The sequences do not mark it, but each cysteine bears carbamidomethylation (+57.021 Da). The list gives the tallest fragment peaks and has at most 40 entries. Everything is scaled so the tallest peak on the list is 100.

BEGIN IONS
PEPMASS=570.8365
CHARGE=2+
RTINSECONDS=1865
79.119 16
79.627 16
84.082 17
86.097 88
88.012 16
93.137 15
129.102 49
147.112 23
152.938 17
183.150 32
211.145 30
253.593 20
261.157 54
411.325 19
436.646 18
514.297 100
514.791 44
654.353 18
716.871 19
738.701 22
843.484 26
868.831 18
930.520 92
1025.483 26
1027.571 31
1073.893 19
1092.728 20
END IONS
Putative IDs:
  LPSGGELLINK, very strong, 99%
Modified residues: none | Molecular formula: C51H89N13O16 | Explained intensity: 65% | Bonds covered: 6 of 10 | Source protein: Uncharacterized protein (ANACAC_01344, B0MCQ2) | Precursor neutral mass: 1139.658 Da
Peak assignments:
- 84.082: imm K-NH3
- 86.097: imm L/I
- 129.102: y(1)-H2O
- 147.112: y(1)
- 183.150: a(2)
- 211.145: b(2)
- 261.157: y(2)
- 514.297: y(10)²⁺
- 654.353: b(7)
- 843.484: y(8)
- 930.520: y(9)
- 1027.571: y(10)

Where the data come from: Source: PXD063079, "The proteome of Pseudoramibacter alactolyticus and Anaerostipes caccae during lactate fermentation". Species listed for the study: Anaerostipes caccae and Pseudoramibacter alactolyticus. The proteins underwent trypsin digestion. The mass spectrometer used was Q Exactive, with HCD as the fragmentation method.